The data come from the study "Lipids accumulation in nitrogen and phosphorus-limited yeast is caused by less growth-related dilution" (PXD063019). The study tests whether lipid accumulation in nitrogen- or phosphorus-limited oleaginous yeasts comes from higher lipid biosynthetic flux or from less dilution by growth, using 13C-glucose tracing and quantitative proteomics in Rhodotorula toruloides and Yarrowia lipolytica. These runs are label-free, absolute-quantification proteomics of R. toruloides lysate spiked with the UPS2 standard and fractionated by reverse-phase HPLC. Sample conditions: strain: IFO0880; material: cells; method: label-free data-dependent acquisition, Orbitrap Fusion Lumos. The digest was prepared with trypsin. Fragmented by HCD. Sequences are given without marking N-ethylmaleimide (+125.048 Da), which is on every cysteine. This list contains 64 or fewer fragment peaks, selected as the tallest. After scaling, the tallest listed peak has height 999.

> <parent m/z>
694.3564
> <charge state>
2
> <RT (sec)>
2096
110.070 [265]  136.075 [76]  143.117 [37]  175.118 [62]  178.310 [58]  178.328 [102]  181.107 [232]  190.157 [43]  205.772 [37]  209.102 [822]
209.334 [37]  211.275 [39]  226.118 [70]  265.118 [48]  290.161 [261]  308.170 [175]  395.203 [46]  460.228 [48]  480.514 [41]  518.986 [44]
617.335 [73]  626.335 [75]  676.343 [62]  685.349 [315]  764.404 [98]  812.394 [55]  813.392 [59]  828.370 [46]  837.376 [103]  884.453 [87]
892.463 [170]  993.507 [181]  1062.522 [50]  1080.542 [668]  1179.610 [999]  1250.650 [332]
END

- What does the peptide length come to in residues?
  14 amino acid residues.

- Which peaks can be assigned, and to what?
  1179.61: y12 | 209.10: b2 | 1080.54: y11 | 1250.65: y13 | 685.35: p-H2O(2+) | 110.07: immonium H | 290.16: b3-H2O | 181.11: a2 | 993.51: y10 | 308.17: b3 | 892.46: y9 | 764.40: y7 | 884.45: b9 | 617.34: y6 | 175.12: y1 | 1062.52: y11-H2O | 395.20: b4

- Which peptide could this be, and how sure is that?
  1. HAVSTGAFLQGGSR (confidence 0.99)

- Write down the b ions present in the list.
  b2, b3, b4 and b9.

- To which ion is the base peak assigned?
  Identity of m/z 1179.610: y12 - the last 12 residues (VSTGAFLQGGSR), charge 1+.